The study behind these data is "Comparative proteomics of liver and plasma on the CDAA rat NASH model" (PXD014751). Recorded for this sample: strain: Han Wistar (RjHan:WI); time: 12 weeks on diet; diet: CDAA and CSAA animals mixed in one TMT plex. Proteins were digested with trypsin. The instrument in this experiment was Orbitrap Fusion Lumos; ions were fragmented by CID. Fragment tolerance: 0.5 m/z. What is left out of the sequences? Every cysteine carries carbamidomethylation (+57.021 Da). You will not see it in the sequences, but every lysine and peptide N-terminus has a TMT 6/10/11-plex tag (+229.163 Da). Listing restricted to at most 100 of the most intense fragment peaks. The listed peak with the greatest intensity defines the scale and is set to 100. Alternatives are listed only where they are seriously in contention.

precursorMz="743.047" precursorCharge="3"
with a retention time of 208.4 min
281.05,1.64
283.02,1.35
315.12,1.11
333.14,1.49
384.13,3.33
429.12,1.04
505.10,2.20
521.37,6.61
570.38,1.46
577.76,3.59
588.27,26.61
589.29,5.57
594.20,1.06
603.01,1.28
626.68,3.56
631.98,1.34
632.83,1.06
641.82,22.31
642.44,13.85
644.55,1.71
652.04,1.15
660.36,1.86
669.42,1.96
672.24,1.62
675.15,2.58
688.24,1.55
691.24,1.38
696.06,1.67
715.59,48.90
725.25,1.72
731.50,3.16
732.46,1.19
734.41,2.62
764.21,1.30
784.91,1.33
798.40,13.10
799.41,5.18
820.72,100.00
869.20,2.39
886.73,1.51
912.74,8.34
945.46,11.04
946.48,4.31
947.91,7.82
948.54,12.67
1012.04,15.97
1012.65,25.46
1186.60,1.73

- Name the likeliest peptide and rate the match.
  * DADEPQRLQFPLPSAQW (0.99)

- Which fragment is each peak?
  820.72 b12 2+ | 715.59 b10 2+ | 588.27 y5 | 641.82 b9 2+ | 1012.04 b16 2+ | 798.40 y7 | 945.46 y8 | 912.74 b14 2+ | 947.91 b15 2+ | 521.37 b7 2+ | 589.29 y5 13C | 799.41 y7 13C | 946.48 y8 13C | 577.76 b8 2+ | 869.20 b13 2+

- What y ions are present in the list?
  y5, y7 and y8.